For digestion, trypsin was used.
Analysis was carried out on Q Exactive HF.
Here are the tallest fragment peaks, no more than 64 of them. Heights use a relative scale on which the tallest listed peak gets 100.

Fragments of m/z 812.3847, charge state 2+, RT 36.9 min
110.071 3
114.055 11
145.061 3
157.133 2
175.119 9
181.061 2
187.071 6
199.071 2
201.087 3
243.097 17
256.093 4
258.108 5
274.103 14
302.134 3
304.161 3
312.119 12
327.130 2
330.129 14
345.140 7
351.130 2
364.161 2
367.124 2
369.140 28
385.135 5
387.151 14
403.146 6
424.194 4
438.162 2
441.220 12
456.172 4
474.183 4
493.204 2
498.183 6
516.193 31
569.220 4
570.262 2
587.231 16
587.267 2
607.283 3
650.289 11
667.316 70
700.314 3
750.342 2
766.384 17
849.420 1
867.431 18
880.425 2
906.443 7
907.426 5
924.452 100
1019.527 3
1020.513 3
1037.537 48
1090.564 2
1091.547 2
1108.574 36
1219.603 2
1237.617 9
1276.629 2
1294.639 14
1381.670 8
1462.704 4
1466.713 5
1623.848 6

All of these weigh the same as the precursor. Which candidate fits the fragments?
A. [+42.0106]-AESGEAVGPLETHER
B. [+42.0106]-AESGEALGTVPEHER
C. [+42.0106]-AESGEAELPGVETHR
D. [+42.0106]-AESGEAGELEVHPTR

B, i.e. [+42.0106]-AESGEALGTVPEHER. Tally of matched b and y ions: 14 for A, 20 for B, 12 for C and 12 for D.

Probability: 0.99
Annotation:
immonium H: 110.071
b1: 114.055
int(SG): 145.061
y1: 175.119
int(GE): 187.071
int(EA): 201.087
b2: 243.097
int(ESG-H2O): 256.093
int(GEA): 258.108
int(ESG): 274.103
a3: 302.134
y2: 304.161
b3-H2O: 312.119
b3: 330.129
int(SGEA): 345.140
int(PEH): 364.161
b4-H2O: 369.140
b4: 387.151
int(ESGE): 403.146
y3-NH3: 424.194
y3: 441.220
int(PEHE): 493.204
b5-H2O: 498.183
b5: 516.193
b6-H2O: 569.220
y4: 570.262
b6: 587.231
y5-NH3: 650.289
y5: 667.316
b7: 700.314
y6: 766.384
y7-H2O: 849.420
y7: 867.431
y8-H2O: 906.443
y8-NH3: 907.426
y8: 924.452
y9-H2O: 1019.527
y9-NH3: 1020.513
y9: 1037.537
y10-H2O: 1090.564
y10-NH3: 1091.547
y10: 1108.574
y11-H2O: 1219.603
y11: 1237.617
y12-H2O: 1276.629
y12: 1294.639
y13: 1381.670